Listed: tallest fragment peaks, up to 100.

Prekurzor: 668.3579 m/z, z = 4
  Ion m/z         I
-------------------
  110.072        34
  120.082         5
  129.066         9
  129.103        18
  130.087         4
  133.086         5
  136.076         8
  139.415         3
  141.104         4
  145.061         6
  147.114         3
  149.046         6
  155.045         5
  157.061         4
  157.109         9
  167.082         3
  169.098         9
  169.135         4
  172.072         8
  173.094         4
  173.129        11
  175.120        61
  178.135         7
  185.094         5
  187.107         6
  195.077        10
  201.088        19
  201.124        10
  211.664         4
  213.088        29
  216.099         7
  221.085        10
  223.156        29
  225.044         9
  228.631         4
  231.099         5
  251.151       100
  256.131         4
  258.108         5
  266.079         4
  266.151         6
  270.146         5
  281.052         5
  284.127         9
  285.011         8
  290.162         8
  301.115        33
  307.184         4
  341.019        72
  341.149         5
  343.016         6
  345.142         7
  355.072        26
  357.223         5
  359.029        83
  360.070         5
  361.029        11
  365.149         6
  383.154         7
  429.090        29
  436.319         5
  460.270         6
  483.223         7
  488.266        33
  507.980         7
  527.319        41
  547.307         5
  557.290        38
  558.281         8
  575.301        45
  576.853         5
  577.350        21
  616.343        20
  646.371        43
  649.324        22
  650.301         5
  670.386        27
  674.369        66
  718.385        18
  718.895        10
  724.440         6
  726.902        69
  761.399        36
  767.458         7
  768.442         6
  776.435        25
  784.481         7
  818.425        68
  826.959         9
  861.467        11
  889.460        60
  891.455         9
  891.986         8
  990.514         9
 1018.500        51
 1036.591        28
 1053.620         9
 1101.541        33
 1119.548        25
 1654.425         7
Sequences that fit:
#1 RSLMSVSGAETVNGEVPATPVKRER	99%
Chemical formula: C111H192N36O38S; Explained intensity: 57%; Protein: RELT-like protein 1 (RELL1, Q8IUW5); Position in protein: 243-267; Species: Homo sapiens; Neutral mass: 2669.402 Da; Order not shown by the fragments: R1-L3, N13-E15, P17-T19, P20-K22, R23-E24
Ion assignments:
129.066	internal GA
141.104	internal PA-CO
145.061	internal SG
157.109	y1-H2O
169.098	internal PA
172.072	internal NG
173.094	internal AT
173.129	internal SL-CO
175.120	y1
187.107	internal SV
201.088	internal AE
201.124	internal SL
213.088	internal ET-H2O
216.099	internal SGA
231.099	internal ET
258.108	internal GAE
270.146	internal PAT
301.115	internal NGE
345.142	internal SGAE
357.223	b3
460.270	y3
488.266	b4
527.319	y9++
547.307	a5
557.290	b5-H2O
575.301	b5
576.853	y10++
646.371	a6
674.369	b6
718.385	y13-NH3++
726.902	y13++
761.399	b7
767.458	y6-NH3
776.435	y14++
784.481	y6
818.425	b8
826.959	y15++
861.467	a9
889.460	b9
990.514	y19-NH3++
1018.500	b10
1036.591	y9-NH3
1053.620	y9
1101.541	b11-H2O
1119.548	b11

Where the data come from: Sample source (organism): Homo sapiens. Digested with trypsin. Fragmentation type: HCD.